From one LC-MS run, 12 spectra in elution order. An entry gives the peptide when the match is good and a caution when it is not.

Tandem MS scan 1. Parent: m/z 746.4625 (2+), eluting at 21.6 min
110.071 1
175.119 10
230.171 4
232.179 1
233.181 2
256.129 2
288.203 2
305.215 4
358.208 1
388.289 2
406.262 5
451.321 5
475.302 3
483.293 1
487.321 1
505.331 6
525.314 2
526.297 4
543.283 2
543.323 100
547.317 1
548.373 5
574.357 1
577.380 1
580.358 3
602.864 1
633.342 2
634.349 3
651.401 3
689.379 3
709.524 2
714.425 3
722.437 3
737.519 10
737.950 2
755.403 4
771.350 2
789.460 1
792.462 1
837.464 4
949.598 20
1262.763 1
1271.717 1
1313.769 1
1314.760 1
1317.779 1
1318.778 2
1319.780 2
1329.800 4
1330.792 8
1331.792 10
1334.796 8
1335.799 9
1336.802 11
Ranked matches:
1) (tmtpro)-K(tmtpro)PDPASLR | 0.55
Explained peaks: 175.119 y1; 256.129 int. PAS; 288.203 y2; 305.215 cleaved tag; 358.208 y3-NH3; 525.314 y5-H2O; 526.297 y5-NH3; 543.323 y5; 602.864 b6^2+; 709.524 a1; 737.519 b1; 737.950 precursor-NH3^2+; 755.403 y7; 949.598 b3

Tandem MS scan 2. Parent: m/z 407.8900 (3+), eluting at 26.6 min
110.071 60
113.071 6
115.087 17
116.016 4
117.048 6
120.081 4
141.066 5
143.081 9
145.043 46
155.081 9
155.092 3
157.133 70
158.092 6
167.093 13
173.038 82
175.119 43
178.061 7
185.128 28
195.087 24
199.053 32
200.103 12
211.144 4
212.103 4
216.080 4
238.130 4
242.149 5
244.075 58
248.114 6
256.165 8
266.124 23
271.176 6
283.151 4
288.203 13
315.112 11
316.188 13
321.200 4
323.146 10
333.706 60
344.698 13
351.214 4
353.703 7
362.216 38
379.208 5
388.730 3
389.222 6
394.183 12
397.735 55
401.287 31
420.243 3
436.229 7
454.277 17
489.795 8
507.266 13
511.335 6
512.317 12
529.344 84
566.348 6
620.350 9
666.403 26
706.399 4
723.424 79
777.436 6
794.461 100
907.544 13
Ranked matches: none found

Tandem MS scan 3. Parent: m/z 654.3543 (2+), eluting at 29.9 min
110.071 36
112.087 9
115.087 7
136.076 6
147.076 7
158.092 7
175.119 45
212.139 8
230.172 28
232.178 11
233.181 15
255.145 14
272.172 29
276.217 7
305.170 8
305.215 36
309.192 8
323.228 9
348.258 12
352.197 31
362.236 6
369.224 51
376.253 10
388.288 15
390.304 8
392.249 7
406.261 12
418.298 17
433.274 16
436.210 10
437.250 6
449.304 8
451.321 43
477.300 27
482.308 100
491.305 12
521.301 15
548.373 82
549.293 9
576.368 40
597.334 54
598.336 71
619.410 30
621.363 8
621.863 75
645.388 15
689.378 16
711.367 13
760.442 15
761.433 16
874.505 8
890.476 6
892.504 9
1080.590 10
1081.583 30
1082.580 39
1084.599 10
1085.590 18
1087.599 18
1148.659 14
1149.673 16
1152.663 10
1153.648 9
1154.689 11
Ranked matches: unassigned

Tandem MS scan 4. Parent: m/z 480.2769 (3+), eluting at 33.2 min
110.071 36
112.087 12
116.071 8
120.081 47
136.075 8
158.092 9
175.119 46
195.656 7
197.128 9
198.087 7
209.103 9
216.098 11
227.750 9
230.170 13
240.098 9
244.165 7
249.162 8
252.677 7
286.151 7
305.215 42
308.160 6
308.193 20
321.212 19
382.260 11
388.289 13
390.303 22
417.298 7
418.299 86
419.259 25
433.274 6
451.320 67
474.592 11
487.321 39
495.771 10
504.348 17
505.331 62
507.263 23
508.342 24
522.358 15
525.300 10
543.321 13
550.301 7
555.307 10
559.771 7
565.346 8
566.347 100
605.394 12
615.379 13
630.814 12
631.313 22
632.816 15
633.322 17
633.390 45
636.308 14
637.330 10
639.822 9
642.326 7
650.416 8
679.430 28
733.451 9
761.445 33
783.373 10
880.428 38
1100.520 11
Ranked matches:
1) (tmtpro)-LNTRLM(ox)SQR | 0.40
Explained peaks: 112.087 imm(R-NH3); 158.092 y1-NH3; 175.119 y1; 286.151 y2-NH3; 305.215 cleaved tag; 390.303 a1; 418.299 b1; 474.592 precursor-NH3^3+; 504.348 a2; 525.300 b6^2+; 605.394 a3; 615.379 b3-H2O; 633.390 b3

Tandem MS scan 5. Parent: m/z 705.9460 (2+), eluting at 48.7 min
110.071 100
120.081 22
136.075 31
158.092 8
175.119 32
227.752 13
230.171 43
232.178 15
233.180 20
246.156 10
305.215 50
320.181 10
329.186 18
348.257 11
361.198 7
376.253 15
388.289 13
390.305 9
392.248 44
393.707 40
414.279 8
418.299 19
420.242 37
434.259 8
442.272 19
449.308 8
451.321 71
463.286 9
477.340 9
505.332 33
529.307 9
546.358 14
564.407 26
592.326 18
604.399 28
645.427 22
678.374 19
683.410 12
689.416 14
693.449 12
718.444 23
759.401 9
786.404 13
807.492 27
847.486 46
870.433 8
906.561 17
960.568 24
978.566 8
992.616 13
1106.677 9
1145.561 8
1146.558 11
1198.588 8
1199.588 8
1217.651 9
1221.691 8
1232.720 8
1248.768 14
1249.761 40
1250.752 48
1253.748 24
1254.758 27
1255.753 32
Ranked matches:
1) (tmtpro)-SIVNELK(tmtpro) | 0.90
PTMs: a TMTpro tag on the N-terminus and a TMTpro tag on K7; Calculated monoisotopic mass: 1409.8739 Da; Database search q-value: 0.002; Protein: Centrosomal protein of 89 kDa (CEP89, Q96ST8); Stretches of unproven order: none
Explained peaks: 305.215 cleaved tag; 392.248 b1; 451.321 y1; 477.340 a2; 505.332 b2; 564.407 y2; 604.399 b3; 693.449 y3; 718.444 b4; 807.492 y4; 847.486 b5; 906.561 y5; 960.568 b6

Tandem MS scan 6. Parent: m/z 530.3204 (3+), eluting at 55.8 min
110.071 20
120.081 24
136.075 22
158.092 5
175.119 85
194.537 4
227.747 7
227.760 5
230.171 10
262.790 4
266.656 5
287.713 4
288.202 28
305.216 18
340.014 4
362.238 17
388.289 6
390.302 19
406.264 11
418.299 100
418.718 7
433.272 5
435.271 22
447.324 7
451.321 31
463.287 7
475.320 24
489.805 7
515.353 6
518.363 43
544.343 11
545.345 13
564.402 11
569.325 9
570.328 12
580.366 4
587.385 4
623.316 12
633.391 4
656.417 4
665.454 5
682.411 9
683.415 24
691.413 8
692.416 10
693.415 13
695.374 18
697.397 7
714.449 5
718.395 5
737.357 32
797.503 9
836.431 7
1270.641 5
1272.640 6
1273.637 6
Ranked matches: none found

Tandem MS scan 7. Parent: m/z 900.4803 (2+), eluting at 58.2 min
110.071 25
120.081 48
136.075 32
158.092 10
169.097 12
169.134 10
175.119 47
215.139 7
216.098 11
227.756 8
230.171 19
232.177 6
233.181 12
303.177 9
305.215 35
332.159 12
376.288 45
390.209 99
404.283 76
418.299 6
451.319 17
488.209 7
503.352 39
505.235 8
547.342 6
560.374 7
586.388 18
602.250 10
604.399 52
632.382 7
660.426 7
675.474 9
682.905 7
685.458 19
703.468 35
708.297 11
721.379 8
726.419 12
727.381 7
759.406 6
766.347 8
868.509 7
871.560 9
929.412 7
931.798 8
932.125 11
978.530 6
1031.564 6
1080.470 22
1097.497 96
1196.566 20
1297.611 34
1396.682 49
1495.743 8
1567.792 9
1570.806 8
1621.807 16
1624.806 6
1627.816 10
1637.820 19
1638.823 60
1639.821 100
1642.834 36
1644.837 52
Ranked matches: unknown

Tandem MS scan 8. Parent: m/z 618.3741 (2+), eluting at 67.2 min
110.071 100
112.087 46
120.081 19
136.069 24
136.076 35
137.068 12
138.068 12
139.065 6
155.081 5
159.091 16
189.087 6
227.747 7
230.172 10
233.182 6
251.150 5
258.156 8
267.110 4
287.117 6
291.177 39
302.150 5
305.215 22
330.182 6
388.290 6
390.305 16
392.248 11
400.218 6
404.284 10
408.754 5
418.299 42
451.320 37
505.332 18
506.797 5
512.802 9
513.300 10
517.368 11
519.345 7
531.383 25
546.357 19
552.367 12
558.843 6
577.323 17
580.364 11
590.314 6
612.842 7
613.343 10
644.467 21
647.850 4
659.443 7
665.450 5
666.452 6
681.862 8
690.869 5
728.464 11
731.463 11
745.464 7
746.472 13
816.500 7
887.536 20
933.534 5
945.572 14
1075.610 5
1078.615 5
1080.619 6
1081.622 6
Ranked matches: not identified

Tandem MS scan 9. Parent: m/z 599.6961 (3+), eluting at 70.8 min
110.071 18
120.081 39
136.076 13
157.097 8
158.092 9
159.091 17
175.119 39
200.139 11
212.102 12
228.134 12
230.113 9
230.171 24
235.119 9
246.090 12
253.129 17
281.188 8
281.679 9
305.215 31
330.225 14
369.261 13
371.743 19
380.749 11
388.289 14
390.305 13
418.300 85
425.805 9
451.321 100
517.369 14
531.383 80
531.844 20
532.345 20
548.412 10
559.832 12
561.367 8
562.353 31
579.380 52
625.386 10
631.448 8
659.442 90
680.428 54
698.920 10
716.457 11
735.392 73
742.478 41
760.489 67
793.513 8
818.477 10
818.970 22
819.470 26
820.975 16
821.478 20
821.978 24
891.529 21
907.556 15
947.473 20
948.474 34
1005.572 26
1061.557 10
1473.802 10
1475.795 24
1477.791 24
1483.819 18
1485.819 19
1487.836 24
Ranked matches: none found

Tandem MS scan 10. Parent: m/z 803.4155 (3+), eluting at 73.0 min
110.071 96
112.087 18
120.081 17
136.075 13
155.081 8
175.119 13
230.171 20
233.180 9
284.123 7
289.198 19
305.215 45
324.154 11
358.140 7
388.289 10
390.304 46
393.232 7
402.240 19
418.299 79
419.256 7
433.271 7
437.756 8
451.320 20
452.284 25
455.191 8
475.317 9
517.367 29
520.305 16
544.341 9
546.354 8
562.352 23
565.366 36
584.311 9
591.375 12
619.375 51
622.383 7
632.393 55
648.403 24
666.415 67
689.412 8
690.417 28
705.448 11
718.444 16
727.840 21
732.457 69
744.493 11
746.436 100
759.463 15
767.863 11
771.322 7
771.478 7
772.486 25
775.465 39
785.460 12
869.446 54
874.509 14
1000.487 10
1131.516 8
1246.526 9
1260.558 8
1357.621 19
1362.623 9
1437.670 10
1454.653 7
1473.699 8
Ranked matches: unassigned

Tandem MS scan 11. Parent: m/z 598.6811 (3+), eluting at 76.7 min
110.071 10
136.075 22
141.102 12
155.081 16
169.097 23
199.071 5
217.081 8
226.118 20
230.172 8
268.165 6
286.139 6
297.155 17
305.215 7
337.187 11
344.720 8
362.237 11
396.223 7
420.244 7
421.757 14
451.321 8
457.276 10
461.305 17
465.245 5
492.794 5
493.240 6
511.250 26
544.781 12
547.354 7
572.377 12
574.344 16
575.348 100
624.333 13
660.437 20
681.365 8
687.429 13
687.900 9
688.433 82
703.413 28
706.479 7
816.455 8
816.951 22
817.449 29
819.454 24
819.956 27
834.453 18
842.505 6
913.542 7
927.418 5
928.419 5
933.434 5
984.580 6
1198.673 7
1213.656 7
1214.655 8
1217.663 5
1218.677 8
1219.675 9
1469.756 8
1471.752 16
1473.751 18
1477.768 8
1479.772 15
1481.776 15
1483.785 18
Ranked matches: unassigned

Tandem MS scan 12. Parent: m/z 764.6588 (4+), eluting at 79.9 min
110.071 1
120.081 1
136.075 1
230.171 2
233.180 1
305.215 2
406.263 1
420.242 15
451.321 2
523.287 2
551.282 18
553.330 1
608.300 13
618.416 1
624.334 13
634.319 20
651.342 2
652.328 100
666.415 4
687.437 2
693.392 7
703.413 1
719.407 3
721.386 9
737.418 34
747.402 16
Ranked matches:
1) (tmtpro)-TPALIVYGDQDPMGQTSFEHLK(tmtpro) | 0.60
Explained peaks: 110.071 imm(H); 120.081 imm(F); 136.075 imm(Y); 305.215 cleaved tag; 406.263 b1; 451.321 y1; 687.437 b4

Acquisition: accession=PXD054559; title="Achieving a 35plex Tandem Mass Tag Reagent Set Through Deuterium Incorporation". Sample species: Homo sapiens. Conditions of this sample: material: cells. Peptides were generated by digestion with trypsin. The spectra were recorded with HCD fragmentation.